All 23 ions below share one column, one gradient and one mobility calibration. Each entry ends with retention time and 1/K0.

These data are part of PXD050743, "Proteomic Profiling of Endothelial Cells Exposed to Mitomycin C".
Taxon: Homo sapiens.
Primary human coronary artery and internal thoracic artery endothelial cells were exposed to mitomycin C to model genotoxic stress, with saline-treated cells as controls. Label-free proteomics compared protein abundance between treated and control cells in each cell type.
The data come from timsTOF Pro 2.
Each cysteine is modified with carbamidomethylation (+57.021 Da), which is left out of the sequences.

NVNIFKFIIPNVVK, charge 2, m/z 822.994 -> 1/K0 1.103, RT 59.9 min
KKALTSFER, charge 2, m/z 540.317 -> 1/K0 0.881, RT 8.6 min
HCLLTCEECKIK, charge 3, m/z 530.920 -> 1/K0 0.833, RT 13.9 min
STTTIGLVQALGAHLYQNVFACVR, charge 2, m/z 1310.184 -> 1/K0 1.432, RT 62.1 min
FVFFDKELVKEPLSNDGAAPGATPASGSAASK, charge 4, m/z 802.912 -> 1/K0 1.044, RT 44.3 min
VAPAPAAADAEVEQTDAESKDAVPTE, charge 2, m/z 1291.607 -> 1/K0 1.285, RT 26.5 min
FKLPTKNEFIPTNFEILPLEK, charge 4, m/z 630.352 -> 1/K0 0.841, RT 56.8 min
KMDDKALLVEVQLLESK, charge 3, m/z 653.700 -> 1/K0 0.832, RT 49.2 min
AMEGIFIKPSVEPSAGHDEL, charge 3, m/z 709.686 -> 1/K0 0.865, RT 42.5 min
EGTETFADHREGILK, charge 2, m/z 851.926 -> 1/K0 1.069, RT 17.4 min
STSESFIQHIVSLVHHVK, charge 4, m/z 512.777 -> 1/K0 0.756, RT 53.3 min
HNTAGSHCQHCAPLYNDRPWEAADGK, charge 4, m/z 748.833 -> 1/K0 0.941, RT 16.6 min
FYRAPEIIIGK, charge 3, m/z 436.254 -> 1/K0 0.764, RT 31.8 min
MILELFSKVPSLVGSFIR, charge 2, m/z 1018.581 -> 1/K0 1.215, RT 63.3 min
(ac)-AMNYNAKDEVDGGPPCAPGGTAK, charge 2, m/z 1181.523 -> 1/K0 1.212, RT 23.0 min
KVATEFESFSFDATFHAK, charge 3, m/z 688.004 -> 1/K0 0.940, RT 40.7 min
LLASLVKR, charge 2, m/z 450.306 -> 1/K0 0.818, RT 18.9 min
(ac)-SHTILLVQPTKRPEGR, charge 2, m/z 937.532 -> 1/K0 1.148, RT 22.3 min
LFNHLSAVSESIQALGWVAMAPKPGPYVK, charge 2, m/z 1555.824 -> 1/K0 1.528, RT 59.9 min
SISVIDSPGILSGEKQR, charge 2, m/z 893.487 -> 1/K0 1.137, RT 33.9 min
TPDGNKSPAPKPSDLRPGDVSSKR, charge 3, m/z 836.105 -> 1/K0 0.908, RT 11.3 min
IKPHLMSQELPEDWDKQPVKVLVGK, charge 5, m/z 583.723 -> 1/K0 0.869, RT 38.7 min
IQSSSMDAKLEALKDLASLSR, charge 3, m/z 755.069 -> 1/K0 0.999, RT 48.1 min